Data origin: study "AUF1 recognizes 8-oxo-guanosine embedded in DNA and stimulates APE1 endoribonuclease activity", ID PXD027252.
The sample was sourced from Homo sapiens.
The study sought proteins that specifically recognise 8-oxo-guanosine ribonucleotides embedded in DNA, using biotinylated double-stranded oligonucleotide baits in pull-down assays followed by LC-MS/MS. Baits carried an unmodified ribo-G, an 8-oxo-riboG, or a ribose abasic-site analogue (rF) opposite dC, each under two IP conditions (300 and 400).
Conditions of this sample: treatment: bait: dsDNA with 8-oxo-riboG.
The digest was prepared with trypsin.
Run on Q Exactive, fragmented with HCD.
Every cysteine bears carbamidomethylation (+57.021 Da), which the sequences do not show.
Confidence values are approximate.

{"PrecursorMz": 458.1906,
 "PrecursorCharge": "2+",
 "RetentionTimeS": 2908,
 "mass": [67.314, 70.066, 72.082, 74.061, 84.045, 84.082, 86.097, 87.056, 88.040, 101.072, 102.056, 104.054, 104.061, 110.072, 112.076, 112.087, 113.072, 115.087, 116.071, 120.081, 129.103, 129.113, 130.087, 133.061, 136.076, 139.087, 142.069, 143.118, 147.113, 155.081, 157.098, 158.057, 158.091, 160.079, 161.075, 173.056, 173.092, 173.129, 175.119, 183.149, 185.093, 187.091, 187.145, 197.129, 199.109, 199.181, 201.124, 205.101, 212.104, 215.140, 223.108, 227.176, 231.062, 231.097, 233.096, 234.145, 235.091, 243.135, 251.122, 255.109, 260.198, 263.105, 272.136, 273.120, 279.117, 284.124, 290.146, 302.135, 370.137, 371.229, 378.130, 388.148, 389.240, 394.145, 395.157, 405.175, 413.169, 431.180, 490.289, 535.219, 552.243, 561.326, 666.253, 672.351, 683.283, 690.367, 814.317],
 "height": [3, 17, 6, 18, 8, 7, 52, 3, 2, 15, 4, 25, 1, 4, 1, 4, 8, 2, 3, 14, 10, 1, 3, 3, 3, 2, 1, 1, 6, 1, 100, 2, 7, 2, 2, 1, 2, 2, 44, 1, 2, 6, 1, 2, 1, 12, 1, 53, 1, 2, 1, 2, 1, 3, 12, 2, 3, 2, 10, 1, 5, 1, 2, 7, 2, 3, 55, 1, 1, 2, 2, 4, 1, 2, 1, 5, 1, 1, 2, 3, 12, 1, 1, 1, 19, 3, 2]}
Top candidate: TMMFDDR, probability 99%
Mass error: +4.4 ppm
Matched intensity: 47%
Cleavages seen: 6 of 6
Protein: Heterogeneous nuclear ribonucleoprotein K (HNRNPK, P61978)
Residues: 240-246
Taxon: Homo sapiens
Precursor neutral mass: 914.367 Da
Fragment ions: a1 (74.061); Imm-D (88.040); Imm-M (104.054); Imm-R-NH3 (112.087); Imm-F (120.081); Imm-R (129.113); y1-NH3 (158.091); y1 (175.119); a2 (205.101); internal DD (231.062); b2 (233.096); internal MF-CO (251.122); internal FD (263.105); y2-H2O (272.136); y2-NH3 (273.120); internal MF (279.117); y2 (290.146); internal FDD (378.130); y3-NH3 (388.148); internal MFD (394.145); y3 (405.175); y4-NH3 (535.219); y4 (552.243); y5-NH3 (666.253); y5 (683.283); y6 (814.317)